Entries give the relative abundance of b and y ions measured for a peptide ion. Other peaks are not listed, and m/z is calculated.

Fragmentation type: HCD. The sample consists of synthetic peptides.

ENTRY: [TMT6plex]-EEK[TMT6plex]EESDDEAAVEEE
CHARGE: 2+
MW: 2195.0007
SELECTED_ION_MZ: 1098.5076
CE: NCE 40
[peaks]
710.85 : 100 b8++; 775.37 : 78 b9++; 810.89 : 49 b10++;
653.33 : 32 b7++; 846.40 : 18 b11++; 148.06 : 12 y1;
359.21 : 11 b1; 488.26 : 9 b2; 974.56 : 4 b4;
1103.60 : 3 b5; 1305.66 : 3 b7; 1420.68 : 3 b8;
277.10 : 2 y2; 845.51 : 2 b3; 895.94 : 1 b12++;
960.46 : 1 b13++; 1549.73 : 1 b9
END

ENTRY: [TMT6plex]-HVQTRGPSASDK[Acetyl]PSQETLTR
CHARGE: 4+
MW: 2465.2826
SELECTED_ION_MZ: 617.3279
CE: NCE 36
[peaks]
683.36 : 100 b11++; 768.41 : 53 b12++; 931.48 : 43 y8;
619.34 : 26 y5; 834.43 : 26 y7; 490.30 : 20 y4;
747.40 : 19 y6; 466.25 : 16 y8++; 175.12 : 9 y1;
367.23 : 8 b1; 625.84 : 8 b10++; 582.33 : 7 b9++;
276.17 : 6 y2; 389.25 : 5 y3; 546.81 : 4 b8++;
551.30 : 3 y9++; 731.36 : 3 y13++; 512.61 : 2 b12+++;
594.36 : 2 b3; 860.45 : 2 b14++; 454.77 : 1 b6++
END

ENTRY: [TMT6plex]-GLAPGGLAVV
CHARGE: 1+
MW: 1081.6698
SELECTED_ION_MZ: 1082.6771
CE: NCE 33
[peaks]
471.31 : 100 b3; 400.28 : 48 b2; 866.53 : 40 b8;
795.49 : 29 b7; 612.37 : 25 y7; 965.60 : 25 b9;
682.41 : 22 b6; 287.19 : 10 b1; 625.39 : 9 b5;
683.41 : 5 y8; 568.37 : 3 b4
END

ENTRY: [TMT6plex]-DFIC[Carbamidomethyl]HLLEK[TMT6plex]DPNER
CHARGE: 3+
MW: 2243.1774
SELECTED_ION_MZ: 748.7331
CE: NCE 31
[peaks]
865.47 : 100 b10++; 515.26 : 72 y4; 1035.54 : 9 b13++;
175.12 : 8 y1; 345.20 : 5 b1; 451.72 : 5 b5++;
765.38 : 5 b4; 950.50 : 5 y13++; 494.27 : 4 y6++;
508.27 : 4 b6++; 605.35 : 4 b3; 740.41 : 4 y10++;
807.96 : 4 b9++; 1229.67 : 3 y8; 492.27 : 2 b2;
615.34 : 2 y8++; 630.28 : 2 y5; 671.88 : 2 y9++;
820.42 : 2 y11++; 902.44 : 2 b5; 987.54 : 2 y6;
1015.52 : 2 b6; 1116.58 : 2 y7; 1128.61 : 2 b7;
1257.65 : 2 b8; 1342.75 : 2 y9; 971.02 : 1 b12++
END

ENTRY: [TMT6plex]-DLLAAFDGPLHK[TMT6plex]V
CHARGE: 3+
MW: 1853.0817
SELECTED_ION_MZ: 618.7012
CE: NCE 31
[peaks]
440.28 : 100 y6++; 475.34 : 47 y2; 975.53 : 42 b7;
306.71 : 40 y3++; 612.40 : 40 y3; 713.44 : 29 b5;
642.40 : 26 b4; 411.77 : 21 y5++; 1032.56 : 21 b8;
571.37 : 18 b3; 458.28 : 9 b2; 497.80 : 8 y7++;
690.38 : 8 b11++; 725.49 : 8 y4; 879.56 : 8 y6;
860.51 : 6 b6; 1242.69 : 6 b10; 345.20 : 5 b1;
822.54 : 5 y5; 994.59 : 3 y7
END

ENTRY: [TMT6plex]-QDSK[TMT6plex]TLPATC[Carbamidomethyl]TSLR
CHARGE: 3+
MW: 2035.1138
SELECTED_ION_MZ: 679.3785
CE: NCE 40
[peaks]
905.45 : 100 y8; 175.12 : 77 y1; 566.34 : 75 b6++;
473.26 : 56 b2; 509.80 : 51 b5++; 782.44 : 35 y12++;
650.39 : 33 b8++; 1018.53 : 23 y9; 358.23 : 22 b1;
1119.58 : 21 y10; 931.51 : 19 b13++; 808.40 : 16 y7;
459.28 : 15 b4++; 700.91 : 15 b9++; 737.36 : 14 y6;
839.95 : 12 y13++; 288.20 : 11 y2; 476.28 : 10 y4;
560.29 : 9 b3; 780.93 : 9 b10++; 1131.68 : 8 b6;
375.24 : 5 y3; 738.92 : 5 y11++; 831.45 : 5 b11++;
614.87 : 3 b7++; 636.31 : 3 y5
END

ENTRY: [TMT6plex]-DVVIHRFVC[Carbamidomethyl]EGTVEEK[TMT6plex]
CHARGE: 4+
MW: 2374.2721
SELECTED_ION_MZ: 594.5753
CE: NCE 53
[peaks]
376.28 : 100 y1; 345.20 : 82 b1; 444.27 : 76 b2;
543.33 : 75 b3; 505.32 : 53 y2; 656.42 : 45 b4;
634.36 : 35 y3; 475.29 : 29 b6++; 548.83 : 13 b7++;
598.36 : 12 b8++; 397.24 : 9 b5++; 793.48 : 9 b5;
317.20 : 6 b6+++; 733.43 : 5 y4; 678.38 : 4 b9++;
742.90 : 4 b10++; 771.41 : 3 b11++; 366.22 : 2 b7+++
END

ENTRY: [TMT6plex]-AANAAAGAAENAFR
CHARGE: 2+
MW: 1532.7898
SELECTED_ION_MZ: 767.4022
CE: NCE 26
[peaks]
557.32 : 100 b4; 507.27 : 97 y4; 628.36 : 96 b5;
977.48 : 79 y10; 301.21 : 78 b1; 372.24 : 70 b2;
175.12 : 67 y1; 486.29 : 65 b3; 699.40 : 64 b6;
906.44 : 60 y9; 1027.54 : 60 b10; 1233.60 : 56 y13;
835.41 : 53 y8; 827.46 : 45 b8; 1048.52 : 43 y11;
756.42 : 33 b7; 1162.56 : 26 y12; 898.49 : 25 b9
END

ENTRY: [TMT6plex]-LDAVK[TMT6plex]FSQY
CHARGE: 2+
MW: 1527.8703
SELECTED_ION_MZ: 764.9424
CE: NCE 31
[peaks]
674.41 : 100 b8++; 458.28 : 78 b2; 1071.60 : 55 y7;
610.38 : 47 b7++; 493.33 : 39 b5++; 566.86 : 39 b6++;
1186.63 : 37 y8; 901.50 : 34 y5; 343.25 : 27 b1;
628.39 : 27 b4; 529.32 : 24 b3; 1000.57 : 14 y6;
985.64 : 5 b5; 1132.71 : 5 b6; 1219.75 : 4 b7;
310.14 : 2 y2; 397.17 : 2 y3
END

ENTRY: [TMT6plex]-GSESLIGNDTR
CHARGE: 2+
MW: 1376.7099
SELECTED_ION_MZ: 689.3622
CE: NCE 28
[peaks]
276.17 : 100 y2; 1102.56 : 26 b9; 703.38 : 6 b5;
175.12 : 5 y1; 816.47 : 5 b6; 503.27 : 4 b3;
391.19 : 2 y3; 562.26 : 2 y5; 590.30 : 2 b4;
875.46 : 2 y8; 287.19 : 1 b1; 374.22 : 1 b2;
873.49 : 1 b7; 1203.61 : 1 b10
END

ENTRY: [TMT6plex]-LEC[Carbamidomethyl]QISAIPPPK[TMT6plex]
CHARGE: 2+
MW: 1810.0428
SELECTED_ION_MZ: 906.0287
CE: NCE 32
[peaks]
667.43 : 100 y4; 1144.62 : 43 b8; 1031.54 : 32 b7;
570.38 : 26 y3; 473.33 : 16 y2; 760.39 : 11 b4;
873.47 : 11 b5; 960.50 : 11 b6; 376.28 : 8 y1;
472.30 : 6 b2; 343.25 : 4 b1; 632.33 : 4 b3;
780.52 : 4 y5; 938.59 : 3 y7
END

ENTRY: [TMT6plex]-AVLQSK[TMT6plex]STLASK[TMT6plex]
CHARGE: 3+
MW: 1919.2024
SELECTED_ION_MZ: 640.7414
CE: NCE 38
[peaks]
640.40 : 100 y8++; 641.42 : 83 b4; 301.21 : 9 b1;
400.28 : 8 b2; 376.28 : 7 y1; 534.34 : 7 y3;
637.40 : 7 b8++; 543.36 : 6 b6++; 760.97 : 6 y10++;
810.51 : 6 y11++; 463.31 : 5 y2; 835.51 : 5 y6;
513.36 : 4 b3; 586.87 : 4 b7++; 647.43 : 4 y4;
693.94 : 4 b9++; 704.43 : 4 y9++; 729.46 : 4 b10++;
596.89 : 3 y7++; 748.48 : 3 y5; 772.97 : 3 b11++;
728.45 : 1 b5
END

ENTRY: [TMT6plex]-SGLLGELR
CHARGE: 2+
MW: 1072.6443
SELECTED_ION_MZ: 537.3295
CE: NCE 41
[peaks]
175.12 : 100 y1; 288.20 : 89 y2; 487.31 : 58 b3;
657.41 : 33 b5; 374.22 : 29 b2; 786.46 : 23 b6;
600.39 : 22 b4; 317.20 : 13 b1; 474.27 : 5 y4;
587.35 : 5 y5; 757.46 : 5 y7; 700.44 : 2 y6
END